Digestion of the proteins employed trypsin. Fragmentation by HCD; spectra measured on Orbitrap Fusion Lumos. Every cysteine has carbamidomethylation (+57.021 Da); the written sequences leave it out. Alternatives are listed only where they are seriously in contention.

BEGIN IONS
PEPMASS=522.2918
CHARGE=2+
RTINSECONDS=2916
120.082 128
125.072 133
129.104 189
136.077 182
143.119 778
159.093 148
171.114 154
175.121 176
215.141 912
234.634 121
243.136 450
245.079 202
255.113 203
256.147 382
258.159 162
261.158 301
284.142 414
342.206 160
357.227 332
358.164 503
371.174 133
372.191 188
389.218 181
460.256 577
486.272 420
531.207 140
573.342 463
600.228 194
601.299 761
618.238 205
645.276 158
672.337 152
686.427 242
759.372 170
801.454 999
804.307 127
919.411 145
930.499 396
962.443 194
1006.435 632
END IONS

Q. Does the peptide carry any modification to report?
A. Modifications to report: none.

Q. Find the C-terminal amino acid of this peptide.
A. Residue: lysine (K).

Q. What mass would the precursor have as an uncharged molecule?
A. 1042.569 Da. Working: subtract the proton mass 1.00728 from the m/z, then multiply by 2.

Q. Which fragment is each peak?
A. 261.158 -> y2 +NK, 389.218 -> y3 +Q, 460.256 -> y4 +A, 573.342 -> y5 +L, 686.427 -> y6 +L, 801.454 -> y7 +D, 930.499 -> y8 +E, 243.136 -> b2 +LE, 358.164 -> b3 +D, 129.104 -> y1-H2O, 372.191 -> y3-NH3, 215.141 -> a2, 245.079 -> internal ED, 342.206 -> internal DLL

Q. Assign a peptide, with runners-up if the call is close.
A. LEDLLAQNK
Probability: 0.90

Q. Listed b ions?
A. b2 and b3.